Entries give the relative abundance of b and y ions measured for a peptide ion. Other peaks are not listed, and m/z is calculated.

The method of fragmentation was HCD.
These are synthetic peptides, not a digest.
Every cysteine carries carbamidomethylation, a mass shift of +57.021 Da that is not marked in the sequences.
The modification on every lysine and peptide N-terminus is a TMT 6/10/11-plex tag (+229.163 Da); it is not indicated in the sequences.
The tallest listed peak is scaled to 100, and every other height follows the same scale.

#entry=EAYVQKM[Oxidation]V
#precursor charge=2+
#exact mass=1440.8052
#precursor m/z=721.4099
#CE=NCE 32
265.122;3.0 <y2>
359.213;93.0 <b1>
430.250;59.0 <b2>
589.353;100.0 <b6^2>
593.313;67.0 <b3>
622.380;17.0 <y3>
662.870;52.0 <b7^2>
692.382;56.0 <b4>
750.438;25.0 <y4>
820.440;30.0 <b5>
849.507;19.0 <y5>
1012.570;13.0 <y6>
1083.607;18.0 <y7>

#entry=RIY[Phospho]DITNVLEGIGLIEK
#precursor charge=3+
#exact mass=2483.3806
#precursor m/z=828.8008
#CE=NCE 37
309.705;1.0 <y3^2>
376.276;34.0 <y1>
386.271;3.0 <b1>
429.210;18.0 <b4^2>
485.752;9.0 <b5^2>
499.355;1.0 <b2>
505.318;46.0 <y2>
536.276;11.0 <b6^2>
593.297;100.0 <b7^2>
618.402;39.0 <y3>
642.831;57.0 <b8^2>
699.373;12.0 <b9^2>
731.486;14.0 <y4>
763.895;13.0 <b10^2>
788.508;52.0 <y5>
792.405;20.0 <b11^2>
848.947;1.0 <b12^2>
857.412;8.0 <b4>
877.458;4.0 <b13^2>
901.592;7.0 <y6>
958.613;16.0 <y7>
970.496;5.0 <b5>
1071.544;3.0 <b6>
1087.656;12.0 <y8>
1185.587;16.0 <b7>
1200.740;4.0 <y9>
1284.655;8.0 <b8>
1397.739;2.0 <b9>
1526.782;2.0 <b10>
1583.803;2.0 <b11>

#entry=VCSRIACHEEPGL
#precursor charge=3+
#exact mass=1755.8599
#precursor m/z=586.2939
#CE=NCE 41
132.102;11.0 <y1>
189.123;22.0 <y2>
286.176;100.0 <y3>
329.239;14.0 <b1>
366.705;17.0 <b4^2>
423.247;4.0 <b5^2>
458.765;23.0 <b6^2>
489.269;9.0 <b2>
538.781;97.0 <b7^2>
576.301;5.0 <b3>
607.310;93.0 <b8^2>
671.831;67.0 <b9^2>
732.402;3.0 <b4>
736.353;35.0 <b10^2>
813.390;3.0 <b12^2>
916.524;5.0 <b6>
1076.554;11.0 <b7>

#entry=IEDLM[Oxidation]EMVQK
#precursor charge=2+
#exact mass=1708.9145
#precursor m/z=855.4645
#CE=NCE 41
343.254;42.0 <b1>
376.276;46.0 <y1>
472.297;25.0 <b2>
504.334;30.0 <y2>
587.324;100.0 <b3>
603.403;16.0 <y3>
700.408;29.0 <b4>
734.443;13.0 <y4>
847.443;4.0 <b5>
863.486;8.0 <y5>
976.486;5.0 <b6>
1107.526;2.0 <b7>